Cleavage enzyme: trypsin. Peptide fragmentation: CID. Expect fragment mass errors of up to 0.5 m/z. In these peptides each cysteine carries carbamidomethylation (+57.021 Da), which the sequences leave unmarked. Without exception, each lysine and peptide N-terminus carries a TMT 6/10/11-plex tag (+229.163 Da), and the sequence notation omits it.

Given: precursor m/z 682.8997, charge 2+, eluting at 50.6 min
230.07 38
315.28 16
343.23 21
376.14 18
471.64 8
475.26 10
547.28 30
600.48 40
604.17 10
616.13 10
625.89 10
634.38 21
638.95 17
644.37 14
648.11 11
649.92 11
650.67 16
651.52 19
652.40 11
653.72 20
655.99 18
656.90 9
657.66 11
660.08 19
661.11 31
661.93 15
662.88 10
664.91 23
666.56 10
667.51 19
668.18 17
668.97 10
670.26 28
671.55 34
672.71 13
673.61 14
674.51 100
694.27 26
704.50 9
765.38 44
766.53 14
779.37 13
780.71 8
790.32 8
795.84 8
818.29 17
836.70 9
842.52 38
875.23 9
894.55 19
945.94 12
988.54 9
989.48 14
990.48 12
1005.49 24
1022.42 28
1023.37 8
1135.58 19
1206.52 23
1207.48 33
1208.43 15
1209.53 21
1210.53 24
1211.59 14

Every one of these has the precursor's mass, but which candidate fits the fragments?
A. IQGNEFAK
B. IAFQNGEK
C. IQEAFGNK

Which one? C, IQEAFGNK.

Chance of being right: 0.99
Labelled peaks: 376.14 = y1 +K, 547.28 = y3 +GN, 694.27 = y4 +F, 765.38 = y5 +A, 894.55 = y6 +E, 1022.42 = y7 +Q, 343.23 = b1 +I, 600.48 = b3 +QE, 671.55 = b4 +A, 818.29 = b5 +F, 989.48 = b7 +GN, 1005.49 = y7-NH3, 315.28 = a1, 790.32 = a5, 672.71 = b4 iso1, 766.53 = y5 iso1, 1023.37 = y7 iso1